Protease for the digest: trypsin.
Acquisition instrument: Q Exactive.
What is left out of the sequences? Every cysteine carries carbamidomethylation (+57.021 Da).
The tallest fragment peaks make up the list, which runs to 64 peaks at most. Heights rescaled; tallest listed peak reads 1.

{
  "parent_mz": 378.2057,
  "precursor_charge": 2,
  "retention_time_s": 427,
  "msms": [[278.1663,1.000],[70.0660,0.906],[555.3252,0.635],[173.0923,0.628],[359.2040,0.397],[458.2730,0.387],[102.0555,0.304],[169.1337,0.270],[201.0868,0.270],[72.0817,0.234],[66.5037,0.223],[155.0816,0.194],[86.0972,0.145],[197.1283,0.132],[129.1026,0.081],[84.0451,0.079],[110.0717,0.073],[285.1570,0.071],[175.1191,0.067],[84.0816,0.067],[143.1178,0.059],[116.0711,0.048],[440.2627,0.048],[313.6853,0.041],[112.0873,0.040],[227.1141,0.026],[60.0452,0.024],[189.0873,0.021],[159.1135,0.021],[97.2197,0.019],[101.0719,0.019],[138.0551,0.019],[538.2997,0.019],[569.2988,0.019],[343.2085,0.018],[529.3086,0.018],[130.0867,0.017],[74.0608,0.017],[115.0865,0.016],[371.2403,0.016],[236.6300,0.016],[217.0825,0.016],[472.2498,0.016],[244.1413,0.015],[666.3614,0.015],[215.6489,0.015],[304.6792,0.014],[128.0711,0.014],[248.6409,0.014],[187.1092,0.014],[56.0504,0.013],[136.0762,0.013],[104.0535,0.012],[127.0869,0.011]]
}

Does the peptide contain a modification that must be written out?
No, none.

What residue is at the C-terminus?
P, proline.

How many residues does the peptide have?
Its length is 7 residues.

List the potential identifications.
AEPVSRP, probability 0.90

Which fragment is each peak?
y5 2+ 278.17 | immonium P 70.07 | y5 555.33 | a2 173.09 | y3 359.20 | y4 458.27 | immonium E 102.06 | internal PV-CO 169.13 | b2 201.09 | immonium V 72.08 | internal PV 197.13 | immonium E-H2O 84.05 | y1 116.07 | y4-H2O 440.26 | immonium R-NH3 112.09 | immonium S 60.05 | internal VS-CO 159.11 | y5-NH3 538.30 | internal VSR 343.21 | internal SR 244.14 | y6-H2O 666.36 | internal VS 187.11

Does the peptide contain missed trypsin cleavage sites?
It has none.